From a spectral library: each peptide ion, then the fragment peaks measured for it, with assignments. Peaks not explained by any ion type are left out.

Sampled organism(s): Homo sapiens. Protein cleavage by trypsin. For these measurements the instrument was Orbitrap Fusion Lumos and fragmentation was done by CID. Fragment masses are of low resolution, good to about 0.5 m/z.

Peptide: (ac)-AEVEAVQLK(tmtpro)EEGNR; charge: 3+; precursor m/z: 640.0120
342.10[0.222] = b3
346.21[0.528] = y3
471.22[0.427] = b4
475.19[0.544] = y4
526.33[0.211] = y11+++
542.15[0.956] = b5
559.42[0.209] = y12+++
575.28[0.632] = y7++
604.22[0.862] = y5
605.22[0.448] = y5 M+1
657.82[1.000] = b9++
688.80[0.539] = y9++
715.40[0.143] = y10-H2O++
722.30[0.655] = b10++
724.31[0.515] = y10++
786.79[0.668] = b11++
788.87[0.668] = y11++
882.51[0.680] = b8
Confidence: firm, 99%

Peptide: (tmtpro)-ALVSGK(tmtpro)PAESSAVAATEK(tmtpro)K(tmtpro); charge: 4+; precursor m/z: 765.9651
376.25[0.097] = b1
451.18[0.195] = y1
557.55[0.151] = y4++
582.95[0.823] = b6++
592.92[0.098] = y5++
667.02[0.127] = b8++
757.24[1.000] = y9++
818.40[0.179] = b11++
903.73[0.163] = b13++
949.33[0.500] = y13++
974.62[0.092] = b15++
Confidence: firm, 99%

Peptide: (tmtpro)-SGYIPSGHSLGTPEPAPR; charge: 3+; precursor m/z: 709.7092
440.23[0.423] = y4
552.41[0.454] = b8++
586.80[0.144] = b9-H2O++
595.65[0.301] = b9++
612.17[0.261] = b3
643.29[0.319] = b10-H2O++
652.44[0.168] = b10++
666.33[0.357] = y6
680.83[0.438] = b11++
701.99[0.167] = y14++
703.98[1.000] = prec-H2O+++
725.29[0.690] = b4
726.30[0.260] = b4 M+1
731.69[0.271] = b12++
767.27[0.118] = y7
824.17[0.186] = y8
844.51[0.239] = b14++
928.74[0.115] = b16++
937.26[0.096] = y9
966.39[0.172] = b7
1024.51[0.357] = y10
1025.45[0.233] = y10 M+1
Confidence: firm, 99%

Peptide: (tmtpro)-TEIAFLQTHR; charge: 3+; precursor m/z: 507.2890
175.00[0.065] = y1
312.19[0.117] = y2
324.60[0.059] = b3++
327.73[0.244] = y5++
360.21[0.345] = b4++
401.28[0.528] = y6++
413.18[0.450] = y3
433.71[0.240] = b5++
436.77[0.215] = y7++
490.10[0.152] = b6++
493.06[0.235] = y8++
501.28[0.581] = prec-H2O+++
523.09[0.091] = y4-H2O
524.18[0.101] = y4-NH3
535.25[0.506] = b2
541.16[0.854] = y4
542.15[0.169] = y4 M+1
604.73[0.093] = b8++
648.22[0.509] = b3
654.50[0.670] = y5
673.32[0.179] = b9++
719.29[1.000] = b4
720.37[0.126] = b4 M+1
801.31[0.419] = y6
802.38[0.095] = y6 M+1
866.32[0.536] = b5
867.40[0.075] = b5 M+1
872.34[0.125] = y7
979.38[0.093] = b6
Confidence: firm, 99%